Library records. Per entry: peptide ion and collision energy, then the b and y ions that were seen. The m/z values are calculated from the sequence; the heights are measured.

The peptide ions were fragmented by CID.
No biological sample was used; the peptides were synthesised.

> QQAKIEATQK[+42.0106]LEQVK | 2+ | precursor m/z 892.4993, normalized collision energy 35
257.1244 2 b2+
328.1616 5 b3+
374.2398 10 y3+
435.7376 1 b8++
456.2565 5 b4+
457.7689 4 y7++
499.7669 3 b9++
503.2824 22 y4+
543.8113 4 y9++
569.3406 8 b5+
584.8196 4 b10++
608.3326 1 y10++
616.3665 23 y5+
664.8746 4 y11++
698.3832 13 b6+
705.8830 12 b12++
728.9221 12 y12++
764.4407 41 y13++
769.4203 19 b7+
769.9123 9 b13++
786.4720 28 y6+
819.4465 39 b14++
828.4700 48 y14++
870.4680 16 b8+
914.5306 15 y7+
998.5266 9 b9+
1015.5782 43 y8+
1086.6154 63 y9+
1168.6321 4 b10+
1215.6580 100 y10+
1281.7162 10 b11+
1328.7421 68 y11+
1410.7587 18 b12+
1456.8369 11 y12+
1527.8740 15 y13+
1538.8173 4 b13+
1637.8857 3 b14+
1655.9326 2 y14+

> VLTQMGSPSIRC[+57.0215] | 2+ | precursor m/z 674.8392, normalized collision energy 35
213.1598 6 b2+
314.2074 5 b3+
335.1496 27 y2+
442.2660 7 b4+
448.2337 5 y3+
454.2099 2 y8++
518.2391 7 y9++
535.2657 3 y4+
568.7630 66 y10++
573.3065 38 b5+
585.8186 17 b11++
625.3050 6 y11++
630.3279 9 b6+
632.3185 100 y5+
717.3600 22 b7+
719.3505 34 y6+
776.3719 96 y7+
901.4448 1 b9+
907.4124 38 y8+
1014.5289 13 b10+
1035.4711 10 y9+
1136.5187 10 y10+
1170.6300 8 b11+

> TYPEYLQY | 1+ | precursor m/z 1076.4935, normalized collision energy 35
423.2238 1 y3+
586.2871 5 y4+
654.2770 5 b5+
767.3610 22 b6+
812.3825 100 y6+
895.4196 21 b7+

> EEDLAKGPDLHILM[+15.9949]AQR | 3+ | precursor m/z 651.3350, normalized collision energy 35
374.2146 5 y3+
442.7422 7 y7++
499.2842 100 y8++
521.2501 8 y4+
558.2406 5 b5+
603.2935 18 b11++
605.3240 5 y10++
633.8348 20 y11++
634.3341 46 y5+
659.8355 4 b12++
686.3356 1 b6+
697.8823 17 y12++
716.3776 3 b13++
733.4008 15 y13++
743.3570 1 b7+
747.4182 29 y6+
789.8953 7 b14++
847.4564 9 y15++
884.4771 2 y7+
889.4431 2 b16++
955.4367 33 b9+
1068.5208 4 b10+

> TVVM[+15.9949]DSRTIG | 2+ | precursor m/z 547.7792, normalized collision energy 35
189.1234 2 y2+
201.1234 9 b2+
290.1711 2 y3+
300.1918 4 b3+
398.1869 7 y7++
403.1973 3 b7++
446.2722 4 y4+
447.7211 100 y8++
453.7211 37 b8++
510.2632 69 b9++
533.3042 7 y5+
562.2542 3 b5+
648.3311 10 y6+
649.2861 4 b6+
795.3665 15 y7+
805.3873 9 b7+
894.4349 27 y8+
906.4349 35 b8+

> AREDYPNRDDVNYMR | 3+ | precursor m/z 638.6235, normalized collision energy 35
357.1881 2 b3+
469.2228 2 y3+
472.2150 49 b4+
501.7412 2 b8++
559.2547 8 b9++
583.2657 6 y4+
591.7697 2 y9++
616.7682 31 b10++
666.3024 2 b11++
682.3341 17 y5+
721.8277 100 y11++
723.3239 30 b12++
779.3412 5 y12++
797.3610 6 y6+
804.8555 10 b13++
843.8625 9 y13++
846.3741 1 b7+
870.3757 11 b14++
912.3880 4 y7+

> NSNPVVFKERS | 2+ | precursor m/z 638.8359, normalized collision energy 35
202.0822 13 b2+
262.1510 7 y2+
316.1252 10 b3+
383.2163 1 y6++
391.1936 14 y3+
413.1779 3 b4+
432.7505 1 y7++
443.7427 2 b8++
481.2769 41 y8++
512.2463 7 b5+
519.2885 18 y4+
538.2984 66 y9++
581.8144 24 y10++
586.3146 33 b10++
611.3148 12 b6+
666.3569 49 y5+
758.3832 4 b7+
765.4254 33 y6+
864.4938 9 y7+
961.5466 100 y8+
1015.5208 4 b9+
1075.5895 7 y9+

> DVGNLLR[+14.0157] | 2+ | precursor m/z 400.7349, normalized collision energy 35
189.1346 8 y1+
215.1026 51 b2+
272.1241 4 b3+
302.2187 18 y2+
343.2214 2 y6++
386.1670 6 b4+
415.3027 11 y3+
499.2511 8 b5+
529.3456 8 y4+
586.3671 100 y5+
612.3351 4 b6+

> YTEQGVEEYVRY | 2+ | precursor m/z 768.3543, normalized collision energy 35
265.1183 7 b2+
338.1823 41 y2+
394.1609 5 b3+
437.2507 19 y3+
507.7482 3 y8++
522.2195 16 b4+
571.7775 4 y9++
579.2409 5 b5+
600.3140 40 y4+
636.2988 20 y10++
677.8173 100 b11++
678.3093 45 b6+
686.8226 11 y11++
729.3566 33 y5+
807.3519 10 b7+
858.3992 95 y6+
936.3945 11 b8+
957.4677 15 y7+
1014.4891 60 y8+
1099.4579 9 b9+
1142.5476 22 y9+
1198.5262 20 b10+
1271.5902 13 y10+
1354.6273 2 b11+
1372.6379 2 y11+